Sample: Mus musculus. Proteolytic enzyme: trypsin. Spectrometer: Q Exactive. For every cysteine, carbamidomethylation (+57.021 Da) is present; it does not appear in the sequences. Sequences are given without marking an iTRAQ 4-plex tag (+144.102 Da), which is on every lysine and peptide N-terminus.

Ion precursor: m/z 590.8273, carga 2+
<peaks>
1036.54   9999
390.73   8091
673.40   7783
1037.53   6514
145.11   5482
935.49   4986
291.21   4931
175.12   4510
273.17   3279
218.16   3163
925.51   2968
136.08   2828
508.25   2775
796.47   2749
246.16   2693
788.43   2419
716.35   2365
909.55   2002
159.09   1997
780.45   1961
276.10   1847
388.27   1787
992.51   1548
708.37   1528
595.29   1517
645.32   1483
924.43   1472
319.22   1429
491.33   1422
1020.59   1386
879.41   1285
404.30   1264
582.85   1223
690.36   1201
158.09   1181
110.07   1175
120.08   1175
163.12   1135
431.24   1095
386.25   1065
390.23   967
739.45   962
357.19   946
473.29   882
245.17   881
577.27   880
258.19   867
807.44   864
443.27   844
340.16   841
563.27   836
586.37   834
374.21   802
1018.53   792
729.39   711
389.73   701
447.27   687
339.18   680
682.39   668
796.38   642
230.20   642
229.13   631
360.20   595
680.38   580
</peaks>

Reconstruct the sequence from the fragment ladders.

Precursor m/z 590.8273 at 2+ works out to 1179.640 Da neutral mass.

The y series goes from the C-terminus, and its starting value is water plus a proton (19.018):
y1 175.12: +156.10 = R
y3 374.21: +199.09 = a gap (could be A + Q, in either order)
y4 473.29: +99.08 = V
y5 586.37: +113.08 = L/I
y6 673.40: +87.03 = S
y7 788.43: +115.03 = D
Last y ion to MH+: 392.22 = a gap (could be F + T, after taking off the terminal +144.10, in either order)

Series: b; read from: N-terminus; start: a proton (1.007):
b1 246.16: +245.15 = T with the terminal +144.10
b3 508.25: +262.09 = a gap (could be D + F, or M + M, in either order)
b4 595.29: +87.04 = S
b5 708.37: +113.08 = L/I
b6 807.44: +99.07 = V
b7 935.49: +128.05 = Q
Last b -> MH+ - H2O (whole peptide): 227.15 = a gap (could be A + R, or L/I + N, or Q + V, in either order)

Given the precursor mass, the b ion at 246.16 and the y ion at 788.43 break bonds that are 147.06 apart: F
Given the precursor mass, the b ion at 935.49 and the y ion at 175.12 break bonds that are 71.04 apart: A

For the matched peptide, TFDSLVQAR, the calculated mass is 1179.637 Da. The masses do not tell L from I, so that choice is not read from the ladders.

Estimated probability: 99%
Peak identities: y1 175.12, y3 374.21, y4 473.29, y5 586.37, y6 673.40, y7 788.43, b1 246.16, b3 508.25, b4 595.29, b5 708.37, b6 807.44, b7 935.49, y1-NH3 158.09, y2-NH3 229.13, y3-NH3 357.19, b4-H2O 577.27, b5-H2O 690.36, a1 218.16, a5 680.38, imm(F) 120.08, cleaved tag 145.11